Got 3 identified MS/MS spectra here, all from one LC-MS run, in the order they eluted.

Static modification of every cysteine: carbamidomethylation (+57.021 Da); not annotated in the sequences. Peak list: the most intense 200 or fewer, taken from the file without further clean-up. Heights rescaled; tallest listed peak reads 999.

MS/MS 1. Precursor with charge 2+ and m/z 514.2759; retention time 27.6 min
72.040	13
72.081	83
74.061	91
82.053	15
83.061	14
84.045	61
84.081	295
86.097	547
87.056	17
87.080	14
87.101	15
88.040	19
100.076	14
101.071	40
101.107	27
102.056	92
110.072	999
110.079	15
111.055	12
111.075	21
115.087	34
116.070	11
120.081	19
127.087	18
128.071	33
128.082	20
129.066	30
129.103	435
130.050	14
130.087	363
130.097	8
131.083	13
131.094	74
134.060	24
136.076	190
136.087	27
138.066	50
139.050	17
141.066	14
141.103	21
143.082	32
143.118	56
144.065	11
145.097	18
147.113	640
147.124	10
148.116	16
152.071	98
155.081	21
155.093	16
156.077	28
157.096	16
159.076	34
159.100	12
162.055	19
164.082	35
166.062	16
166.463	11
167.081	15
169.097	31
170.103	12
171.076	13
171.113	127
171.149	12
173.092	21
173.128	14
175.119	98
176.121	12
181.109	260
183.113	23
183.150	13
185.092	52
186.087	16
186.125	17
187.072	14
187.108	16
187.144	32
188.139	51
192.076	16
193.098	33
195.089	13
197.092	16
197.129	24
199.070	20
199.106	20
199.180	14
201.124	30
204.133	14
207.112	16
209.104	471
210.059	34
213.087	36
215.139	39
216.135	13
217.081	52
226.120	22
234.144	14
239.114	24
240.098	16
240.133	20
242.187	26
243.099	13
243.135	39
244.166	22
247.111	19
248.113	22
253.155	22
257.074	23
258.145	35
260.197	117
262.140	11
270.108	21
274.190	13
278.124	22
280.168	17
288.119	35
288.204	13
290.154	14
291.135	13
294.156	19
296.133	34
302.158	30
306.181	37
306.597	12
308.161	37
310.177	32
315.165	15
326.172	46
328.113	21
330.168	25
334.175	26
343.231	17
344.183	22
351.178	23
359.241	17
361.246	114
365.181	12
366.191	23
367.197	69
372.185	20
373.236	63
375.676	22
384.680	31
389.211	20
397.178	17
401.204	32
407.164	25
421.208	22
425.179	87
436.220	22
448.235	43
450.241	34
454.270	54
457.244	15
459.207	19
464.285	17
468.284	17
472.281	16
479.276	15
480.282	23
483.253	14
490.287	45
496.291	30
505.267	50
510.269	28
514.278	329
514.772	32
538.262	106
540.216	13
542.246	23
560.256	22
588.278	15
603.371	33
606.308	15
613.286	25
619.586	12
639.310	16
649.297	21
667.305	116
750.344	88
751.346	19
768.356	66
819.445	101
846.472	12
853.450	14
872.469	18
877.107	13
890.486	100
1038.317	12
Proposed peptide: HASEIETLK
Reliability: confident
Modifications: none | Monoisotopic mass: 1026.5346 Da | Share of listed intensity explained: 65% | Observed mass: 1026.537 Da | Order not shown by the fragments: none
Marked peaks:
147.113: y1
260.197: y2
361.246: y3
490.287: y4
603.371: y5
819.445: y7
890.486: y8
209.104: b2
296.133: b3
425.179: b4
538.262: b5
667.305: b6
768.356: b7
384.680: b7²⁺
129.103: y1-H2O
130.087: y1-NH3
242.187: y2-H2O
343.231: y3-H2O
472.281: y4-H2O
872.469: y8-H2O
278.124: b3-H2O
407.164: b4-H2O
649.297: b6-H2O
750.344: b7-H2O
375.676: b7-H2O²⁺
181.109: a2
510.269: a5
639.310: a6
505.267: parent-H2O²⁺
514.278: parent²⁺
131.083: int(AS-CO)
141.066: int(AS-H2O)
159.076: int(AS)
187.144: int(TL-CO)
197.129: int(TL-H2O)
199.070: int(SE-H2O)
215.139: int(TL)
217.081: int(SE)
243.135: int(EI)
270.108: int(ASE-H2O)
288.119: int(ASE)
326.172: int(IET-H2O)
330.168: int(SEI)
344.183: int(IET)
401.204: int(ASEI)
459.207: int(SEIE)
74.061: T immonium
84.045: E-H2O immonium
84.081: K-NH3 immonium
86.097: L/I immonium
101.107: K immonium
102.056: E immonium
110.072: H immonium
87.101: L/I immonium isotope
111.075: H immonium isotope
148.116: y1 isotope
751.346: b7-H2O isotope

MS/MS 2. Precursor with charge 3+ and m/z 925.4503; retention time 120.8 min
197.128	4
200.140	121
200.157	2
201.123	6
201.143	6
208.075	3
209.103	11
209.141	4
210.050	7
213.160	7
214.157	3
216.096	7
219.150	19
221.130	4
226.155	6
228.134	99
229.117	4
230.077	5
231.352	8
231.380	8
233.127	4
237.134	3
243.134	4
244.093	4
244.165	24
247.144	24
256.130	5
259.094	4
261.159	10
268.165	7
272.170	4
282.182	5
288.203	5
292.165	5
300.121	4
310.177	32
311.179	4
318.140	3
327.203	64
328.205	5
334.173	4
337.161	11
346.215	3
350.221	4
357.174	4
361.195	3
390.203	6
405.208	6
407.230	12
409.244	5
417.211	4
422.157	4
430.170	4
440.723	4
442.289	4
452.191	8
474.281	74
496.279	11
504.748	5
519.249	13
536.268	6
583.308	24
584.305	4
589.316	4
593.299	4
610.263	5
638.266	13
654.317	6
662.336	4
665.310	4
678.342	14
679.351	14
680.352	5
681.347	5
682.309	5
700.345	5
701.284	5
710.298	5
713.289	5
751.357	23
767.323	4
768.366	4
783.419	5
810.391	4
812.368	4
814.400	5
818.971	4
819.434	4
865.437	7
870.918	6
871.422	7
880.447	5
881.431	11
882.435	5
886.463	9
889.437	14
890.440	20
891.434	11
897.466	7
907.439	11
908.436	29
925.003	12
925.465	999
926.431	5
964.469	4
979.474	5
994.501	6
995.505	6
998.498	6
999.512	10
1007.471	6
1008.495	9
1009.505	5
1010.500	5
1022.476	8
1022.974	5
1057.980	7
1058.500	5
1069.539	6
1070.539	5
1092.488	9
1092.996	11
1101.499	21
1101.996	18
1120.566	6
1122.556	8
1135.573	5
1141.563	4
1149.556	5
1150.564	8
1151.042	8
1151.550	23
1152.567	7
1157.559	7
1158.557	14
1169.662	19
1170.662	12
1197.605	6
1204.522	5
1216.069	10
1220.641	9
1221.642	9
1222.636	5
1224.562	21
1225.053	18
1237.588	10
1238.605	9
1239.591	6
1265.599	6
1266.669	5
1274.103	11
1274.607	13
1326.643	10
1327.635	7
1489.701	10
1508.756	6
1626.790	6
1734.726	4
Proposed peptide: NIVFVSATSDNHYEQATNSISSVYK
Reliability: confident
Modifications: none | Monoisotopic mass: 2773.3195 Da | Share of listed intensity explained: 28% | Observed mass: 2773.329 Da | Order not shown by the fragments: N1-I2, T8-D10, S19-I20, Y24-K25
Marked peaks:
310.177: y2
409.244: y3
496.279: y4
583.308: y5
783.419: y7
897.466: y8
998.498: y9
1069.539: y10
1197.605: y11
1326.643: y12
1489.701: y13
1626.790: y14
870.918: y15²⁺
1022.476: y18²⁺
1057.980: y19²⁺
1101.499: y20²⁺
1151.042: y21²⁺
1224.562: y22²⁺
1274.103: y23²⁺
228.134: b2
327.203: b3
292.165: y2-H2O
880.447: y8-NH3
440.723: y8-NH3²⁺
1092.488: y20-H2O²⁺
1216.069: y22-NH3²⁺
1265.599: y23-NH3²⁺
200.140: a2
201.123: int(SI)
213.160: int(IV)
216.096: int(TN)
219.150: int(VF-CO)
230.077: int(DN)
247.144: int(VF)
334.173: int(FVS)
346.215: int(VFV)
430.170: int(HYE)
201.143: a2 isotope
311.179: y2 isotope
328.205: b3 isotope
871.422: y15²⁺ isotope
1022.974: y18²⁺ isotope
1070.539: y10 isotope
1092.996: y20-H2O²⁺ isotope
1101.996: y20²⁺ isotope
1225.053: y22²⁺ isotope
1274.607: y23²⁺ isotope
1327.635: y12 isotope

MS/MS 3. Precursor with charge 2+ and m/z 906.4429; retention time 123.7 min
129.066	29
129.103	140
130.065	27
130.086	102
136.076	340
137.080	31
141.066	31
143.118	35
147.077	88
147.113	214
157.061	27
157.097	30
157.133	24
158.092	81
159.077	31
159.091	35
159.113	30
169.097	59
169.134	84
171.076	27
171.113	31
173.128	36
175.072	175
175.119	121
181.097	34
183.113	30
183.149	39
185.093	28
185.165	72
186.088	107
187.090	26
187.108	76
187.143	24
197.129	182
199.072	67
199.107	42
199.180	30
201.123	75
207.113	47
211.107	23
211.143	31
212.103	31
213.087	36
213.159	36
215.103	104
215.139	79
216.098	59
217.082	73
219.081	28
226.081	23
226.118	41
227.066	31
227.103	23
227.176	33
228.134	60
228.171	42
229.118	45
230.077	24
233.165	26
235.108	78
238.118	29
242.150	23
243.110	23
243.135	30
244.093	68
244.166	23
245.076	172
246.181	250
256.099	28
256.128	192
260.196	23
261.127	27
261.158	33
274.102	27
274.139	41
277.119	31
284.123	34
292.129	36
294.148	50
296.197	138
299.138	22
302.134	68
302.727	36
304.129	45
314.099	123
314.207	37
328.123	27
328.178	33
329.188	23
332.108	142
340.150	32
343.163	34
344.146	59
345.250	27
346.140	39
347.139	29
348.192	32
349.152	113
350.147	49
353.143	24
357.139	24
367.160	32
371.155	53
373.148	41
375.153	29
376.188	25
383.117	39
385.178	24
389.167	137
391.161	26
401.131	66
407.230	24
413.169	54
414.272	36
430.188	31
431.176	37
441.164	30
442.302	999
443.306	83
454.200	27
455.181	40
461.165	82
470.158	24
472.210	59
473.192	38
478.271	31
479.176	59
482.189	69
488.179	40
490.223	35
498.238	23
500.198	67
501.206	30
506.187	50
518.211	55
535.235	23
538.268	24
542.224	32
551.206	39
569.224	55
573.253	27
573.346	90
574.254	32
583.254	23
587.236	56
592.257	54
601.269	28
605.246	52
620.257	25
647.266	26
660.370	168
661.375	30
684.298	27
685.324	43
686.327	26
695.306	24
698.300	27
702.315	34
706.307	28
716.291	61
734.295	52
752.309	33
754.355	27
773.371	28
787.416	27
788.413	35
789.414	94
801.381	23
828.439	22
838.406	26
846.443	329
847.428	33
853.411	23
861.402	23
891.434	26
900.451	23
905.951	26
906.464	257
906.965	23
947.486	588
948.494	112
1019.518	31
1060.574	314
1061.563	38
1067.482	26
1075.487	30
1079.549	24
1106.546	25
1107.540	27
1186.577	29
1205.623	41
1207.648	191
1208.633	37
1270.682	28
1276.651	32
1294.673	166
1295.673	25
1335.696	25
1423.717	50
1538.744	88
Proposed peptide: SSVDESFITGESMPVVK
Reliability: confident
Modifications: none | Monoisotopic mass: 1810.8659 Da | Share of listed intensity explained: 58% | Observed mass: 1810.871 Da | Order not shown by the fragments: none
Marked peaks:
147.113: y1
246.181: y2
345.250: y3
442.302: y4
573.346: y5
660.370: y6
789.414: y7
846.443: y8
947.486: y9
1060.574: y10
1207.648: y11
1294.673: y12
1423.717: y13
1538.744: y14
175.072: b2
274.139: b3
389.167: b4
518.211: b5
605.246: b6
752.309: b7
129.103: y1-H2O
130.086: y1-NH3
228.171: y2-H2O
828.439: y8-H2O
1276.651: y12-H2O
157.061: b2-H2O
256.128: b3-H2O
371.155: b4-H2O
500.198: b5-H2O
587.236: b6-H2O
734.295: b7-H2O
147.077: a2
141.066: int(TG-H2O)
159.077: int(TG)
159.113: int(SV-CO)
169.097: int(SV-H2O)
169.134: int(PV-CO)
187.108: int(SV)
187.143: int(IT-CO)
197.129: int(PV)
199.072: int(ES-H2O)
207.113: int(SF-CO)
215.103: int(VD)
215.139: int(IT)
217.082: int(ES)
219.081: int(SM)
227.066: int(DE-H2O)
233.165: int(FI-CO)
235.108: int(SF)
245.076: int(DE)
261.158: int(FI)
274.102: int(GES)
284.123: int(SVD-H2O)
296.197: int(PVV)
302.134: int(SVD)
314.099: int(DES-H2O)
332.108: int(DES)
344.146: int(VDE)
348.192: int(SFI)
375.153: int(TGES)
431.176: int(SVDE)
479.176: int(DESF)
443.306: y4 isotope
501.206: b5-H2O isotope
661.375: y6 isotope
948.494: y9 isotope
1295.673: y12 isotope

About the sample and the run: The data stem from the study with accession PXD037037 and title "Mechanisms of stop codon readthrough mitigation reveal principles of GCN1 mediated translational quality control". Organisms in this study: Caenorhabditis elegans and Homo sapiens. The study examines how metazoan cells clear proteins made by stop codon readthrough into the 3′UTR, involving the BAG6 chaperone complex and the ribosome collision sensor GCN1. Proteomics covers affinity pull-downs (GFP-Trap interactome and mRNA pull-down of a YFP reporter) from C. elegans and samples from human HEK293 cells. The proteins had been digested by trypsin. Acquired on Q Exactive HF with HCD.